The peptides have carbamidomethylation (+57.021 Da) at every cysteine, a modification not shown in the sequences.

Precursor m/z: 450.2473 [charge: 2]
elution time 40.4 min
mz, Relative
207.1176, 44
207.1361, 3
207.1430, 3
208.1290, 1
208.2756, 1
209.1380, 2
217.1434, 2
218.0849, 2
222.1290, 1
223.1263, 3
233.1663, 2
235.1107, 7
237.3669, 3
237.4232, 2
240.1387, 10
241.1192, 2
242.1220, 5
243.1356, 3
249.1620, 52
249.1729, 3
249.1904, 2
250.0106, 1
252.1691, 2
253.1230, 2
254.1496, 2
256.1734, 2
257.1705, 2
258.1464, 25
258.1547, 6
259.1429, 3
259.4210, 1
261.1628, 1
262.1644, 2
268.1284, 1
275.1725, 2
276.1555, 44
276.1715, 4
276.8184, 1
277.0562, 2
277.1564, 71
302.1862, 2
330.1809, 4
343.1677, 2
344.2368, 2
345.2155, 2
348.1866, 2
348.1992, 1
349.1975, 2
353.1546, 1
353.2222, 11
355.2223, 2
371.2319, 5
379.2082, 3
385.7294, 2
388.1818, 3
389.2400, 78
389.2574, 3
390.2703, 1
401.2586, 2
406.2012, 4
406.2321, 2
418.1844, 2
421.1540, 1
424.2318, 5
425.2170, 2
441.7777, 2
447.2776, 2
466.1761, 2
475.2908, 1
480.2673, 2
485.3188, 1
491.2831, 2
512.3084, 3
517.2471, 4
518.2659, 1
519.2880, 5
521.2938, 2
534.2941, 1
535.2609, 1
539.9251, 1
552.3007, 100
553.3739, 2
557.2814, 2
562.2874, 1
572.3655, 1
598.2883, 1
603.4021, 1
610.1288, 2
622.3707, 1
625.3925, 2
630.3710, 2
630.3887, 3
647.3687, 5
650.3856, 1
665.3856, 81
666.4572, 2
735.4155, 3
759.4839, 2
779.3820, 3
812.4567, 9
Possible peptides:
#1 SFLYIEK, 70%
#2 SFIYIEK, 20%
Fragment ions (best match): b2 235.1107 | IE internal 243.1356 | LY-28 internal 249.1620 | y2-18 258.1464 | y2 276.1555 | LY internal 277.1564 | b3-18 330.1809 | b3 348.1866 | y3-18 371.2319 | y3 389.2400 | y4-18 534.2941 | y4 552.3007 | y5-18 647.3687 | y5 665.3856 | y6 812.4567

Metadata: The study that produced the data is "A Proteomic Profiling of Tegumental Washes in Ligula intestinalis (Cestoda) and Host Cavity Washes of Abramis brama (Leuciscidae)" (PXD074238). Experimental condition: extract: PBS wash with protease inhibitors. Proteins were digested with trypsin. The mass spectrometer was timsTOF Pro.